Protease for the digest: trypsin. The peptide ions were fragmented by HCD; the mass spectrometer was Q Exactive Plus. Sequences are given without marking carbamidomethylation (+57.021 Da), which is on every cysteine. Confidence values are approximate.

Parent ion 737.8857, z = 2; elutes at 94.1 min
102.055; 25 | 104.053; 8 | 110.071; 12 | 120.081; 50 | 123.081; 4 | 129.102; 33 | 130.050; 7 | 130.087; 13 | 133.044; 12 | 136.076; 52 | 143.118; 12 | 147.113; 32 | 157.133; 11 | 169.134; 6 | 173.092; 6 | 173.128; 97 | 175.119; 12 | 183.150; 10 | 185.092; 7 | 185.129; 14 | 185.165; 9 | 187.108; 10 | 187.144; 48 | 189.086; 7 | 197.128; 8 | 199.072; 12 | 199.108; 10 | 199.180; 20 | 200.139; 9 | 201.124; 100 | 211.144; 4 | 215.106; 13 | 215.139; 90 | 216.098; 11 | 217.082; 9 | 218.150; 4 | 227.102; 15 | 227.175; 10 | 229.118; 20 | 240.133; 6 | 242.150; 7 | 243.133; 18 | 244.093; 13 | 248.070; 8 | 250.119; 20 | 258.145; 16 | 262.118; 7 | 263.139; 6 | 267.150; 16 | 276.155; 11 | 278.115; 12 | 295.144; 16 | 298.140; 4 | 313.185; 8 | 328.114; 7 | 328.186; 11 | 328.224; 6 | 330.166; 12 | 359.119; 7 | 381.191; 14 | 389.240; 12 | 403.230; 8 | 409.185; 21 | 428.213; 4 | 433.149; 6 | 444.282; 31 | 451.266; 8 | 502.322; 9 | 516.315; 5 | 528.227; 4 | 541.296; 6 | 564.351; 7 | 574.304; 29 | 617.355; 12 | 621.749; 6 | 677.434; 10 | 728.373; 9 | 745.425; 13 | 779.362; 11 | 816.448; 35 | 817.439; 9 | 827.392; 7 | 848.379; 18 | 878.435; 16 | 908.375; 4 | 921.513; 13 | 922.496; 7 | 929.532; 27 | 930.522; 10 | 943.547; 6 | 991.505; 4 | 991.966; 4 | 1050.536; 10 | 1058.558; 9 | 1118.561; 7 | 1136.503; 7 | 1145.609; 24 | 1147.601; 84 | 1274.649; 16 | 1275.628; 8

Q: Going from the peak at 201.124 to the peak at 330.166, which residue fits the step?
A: Delta = 129.042; match: glutamate (E) (residue mass 129.043).

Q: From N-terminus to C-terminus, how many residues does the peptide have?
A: 13 residues.

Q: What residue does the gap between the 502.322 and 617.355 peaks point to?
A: Between the peaks lies a gap of 115.033, matching aspartate (D), for which the residue mass is 115.027.

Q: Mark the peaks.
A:
- y1, 147.113
- y2, 276.155
- y3, 389.240
- y4, 502.322
- y5, 617.355
- y7, 816.448
- y8, 929.532
- y10, 1145.609
- y11, 1274.649
- b2, 201.124
- b3, 330.166
- y1-18, 129.102
- y1-17, 130.087
- y2-18, 258.145
- b5-18, 528.227
- a2, 173.128
- internal LAQ, 313.185
- internal LAQD, 428.213
- immonium E, 102.055

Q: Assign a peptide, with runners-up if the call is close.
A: SLESELAQDLIEK (0.99)

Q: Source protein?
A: Outer-arm dynein gamma (GL50803_0016804A, A0A644F2W2, Giardia intestinalis), residues 19 to 31.

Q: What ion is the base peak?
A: m/z 201.124: b2, the first 2 residues (SL), charge 1+.

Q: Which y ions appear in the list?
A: y1, y2, y3, y4, y5, y7, y8, y10 and y11.

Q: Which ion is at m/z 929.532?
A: Ion: y8. m/z: 929.532. Corresponds to the last 8 residues (LAQDLIEK), charge 1+.